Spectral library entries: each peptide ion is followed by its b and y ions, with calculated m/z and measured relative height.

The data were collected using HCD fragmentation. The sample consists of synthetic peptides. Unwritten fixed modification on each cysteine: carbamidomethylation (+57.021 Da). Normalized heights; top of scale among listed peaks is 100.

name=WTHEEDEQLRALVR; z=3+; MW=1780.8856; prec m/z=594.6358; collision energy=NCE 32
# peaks
[175.119,16] = y1
[288.134,5] = b2
[425.193,5] = b3
[428.280,8] = y7 2+
[458.309,7] = y4
[492.801,39] = y8 2+
[550.315,16] = y9 2+
[614.836,49] = y10 2+
[679.357,100] = y11 2+
[747.887,89] = y12 2+
[798.410,33] = y13 2+
//

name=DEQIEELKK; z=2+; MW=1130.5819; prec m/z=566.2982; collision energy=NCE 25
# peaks
[147.113,45] = y1
[245.077,88] = b2
[275.208,26] = y2
[373.135,100] = b3
[380.234,1] = y6 2+
[388.292,17] = y3
[444.263,100] = y7 2+
[486.219,23] = b4
[508.785,76] = y8 2+
[517.334,27] = y4
[615.262,10] = b5
[646.377,73] = y5
[744.305,13] = b6
[759.461,67] = y6
[857.389,11] = b7
[887.520,41] = y7
[985.484,2] = b8
//

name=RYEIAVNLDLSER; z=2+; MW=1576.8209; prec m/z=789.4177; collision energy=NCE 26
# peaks
[175.119,28] = y1
[320.172,3] = b2
[391.194,2] = y3
[449.214,13] = b3
[504.278,99] = y4
[562.298,5] = b4
[633.336,3] = b5
[732.389,10] = y6
[846.447,7] = b7
[945.500,3] = y8
[959.531,4] = b8
[1016.537,7] = y9
[1074.558,100] = b9
[1129.621,15] = y10
[1187.642,11] = b10
[1258.664,4] = y11
[1274.674,7] = b11
[1403.717,26] = b12
[1421.727,23] = y12
//

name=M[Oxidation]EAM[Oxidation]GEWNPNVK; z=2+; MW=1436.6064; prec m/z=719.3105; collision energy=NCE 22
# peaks
[147.113,21] = y1
[246.181,6] = y2
[277.085,47] = b2
[348.122,43] = b3
[360.224,4] = y3
[457.277,100] = y4
[495.158,36] = b4
[545.753,4] = y9 2+
[552.179,5] = b5
[571.320,38] = y5
[581.271,18] = y10 2+
[645.793,2] = y11 2+
[681.222,28] = b6
[757.399,45] = y6
[867.301,18] = b7
[886.442,9] = y7
[943.463,54] = y8
[981.344,44] = b8
[1078.397,1] = b9
[1090.499,39] = y9
[1161.536,41] = y10
[1192.440,3] = b10
[1290.578,3] = y11
[1291.508,13] = b11
//

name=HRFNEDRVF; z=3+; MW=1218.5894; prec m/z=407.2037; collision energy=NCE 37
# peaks
[147.587,99] = b2 2+
[166.086,100] = y1
[221.121,18] = b3 2+
[265.155,10] = y2
[278.143,45] = b4 2+
[294.167,74] = b2
[342.664,31] = b5 2+
[400.178,58] = b6 2+
[421.256,72] = y3
[441.236,8] = b3
[478.228,17] = b7 2+
[536.283,72] = y4
[541.773,48] = y8 2+
[555.279,32] = b4
[665.325,31] = y5
[684.321,12] = b5
[779.368,37] = y6
[799.348,39] = b6
[926.437,26] = y7
//

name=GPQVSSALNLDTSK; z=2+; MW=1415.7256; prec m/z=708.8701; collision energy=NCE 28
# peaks
[147.113,2] = y1
[155.081,9] = b2
[234.145,5] = y2
[283.140,42] = b3
[335.193,9] = y3
[382.208,29] = b4
[450.219,12] = y4
[469.241,11] = b5
[556.273,3] = b6
[563.304,8] = y5
[627.310,4] = b7
[631.833,1] = y12 2+
[677.346,20] = y6
[680.359,8] = y13 2+
[740.394,3] = b8
[790.430,20] = y7
[854.437,1] = b9
[861.468,19] = y8
[948.500,39] = y9
[967.521,1] = b10
[1035.532,100] = y10
[1082.548,1] = b11
[1134.600,39] = y11
[1262.659,8] = y12
//

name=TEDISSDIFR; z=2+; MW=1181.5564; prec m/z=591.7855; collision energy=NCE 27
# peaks
[175.119,5] = y1
[231.098,56] = b2
[322.187,5] = y2
[346.124,71] = b3
[435.271,7] = y3
[459.209,7] = b4
[546.241,3] = b5
[550.298,5] = y4
[637.330,22] = y5
[724.362,100] = y6
[837.446,28] = y7
[952.473,96] = y8
[1081.516,3] = y9
//

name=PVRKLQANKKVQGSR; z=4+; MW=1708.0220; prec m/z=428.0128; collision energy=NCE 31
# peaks
[175.119,7] = y1
[297.708,21] = b5 2+
[319.172,57] = y3
[337.701,14] = y6 2+
[353.230,21] = b3
[388.584,64] = b10 3+
[397.256,7] = b7 2+
[401.748,14] = y7 2+
[421.607,50] = b11 3+
[447.231,100] = y4
[458.770,14] = y8 2+
[481.325,14] = b4
[494.288,50] = y9 2+
[504.974,14] = y13 3+
[518.325,29] = b9 2+
[537.997,79] = y14 3+
[546.299,79] = y5
[558.318,14] = y10 2+
[582.372,21] = b10 2+
[674.394,21] = y6
//

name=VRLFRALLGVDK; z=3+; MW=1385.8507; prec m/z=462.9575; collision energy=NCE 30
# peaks
[147.113,32] = y1
[256.177,2] = b2
[262.140,12] = y2
[336.719,6] = b5 2+
[372.237,1] = b6 2+
[418.230,4] = y4
[428.779,3] = b7 2+
[485.321,4] = b8 2+
[513.832,33] = b9 2+
[531.314,3] = y5
[563.366,25] = b10 2+
[566.348,4] = y10 2+
[620.880,100] = b11 2+
[715.435,1] = y7
//

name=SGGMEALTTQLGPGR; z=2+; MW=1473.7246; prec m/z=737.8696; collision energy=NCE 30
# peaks
[145.061,3] = b2
[175.119,8] = y1
[202.082,26] = b3
[329.193,21] = y3
[333.123,10] = b4
[386.215,46] = y4
[462.165,12] = b5
[499.299,24] = y5
[533.202,16] = b6
[627.357,13] = y6
[646.286,11] = b7
[728.405,72] = y7
[829.453,100] = y8
[942.537,71] = y9
[1013.574,68] = y10
[1142.616,37] = y11
//

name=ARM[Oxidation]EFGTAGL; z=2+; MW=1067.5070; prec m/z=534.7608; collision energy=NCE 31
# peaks
[132.102,79] = y1
[189.123,100] = y2
[228.146,2] = b2
[260.160,17] = y3
[354.660,3] = b6 2+
[361.208,2] = y4
[375.181,5] = b3
[405.184,12] = b7 2+
[440.703,4] = b8 2+
[504.223,21] = b4
[565.298,2] = y6
[651.292,18] = b5
[708.313,21] = b6
[809.361,53] = b7
[880.398,62] = b8
[937.420,54] = b9
//

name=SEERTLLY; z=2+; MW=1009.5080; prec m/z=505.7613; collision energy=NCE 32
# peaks
[182.081,89] = y1
[217.082,10] = b2
[295.165,18] = y2
[302.140,4] = b5 2+
[358.682,4] = b6 2+
[502.226,8] = b4
[603.273,23] = b5
[665.398,5] = y5
[716.357,100] = b6
[794.441,26] = y6
[829.441,73] = b7
[923.483,2] = y7
//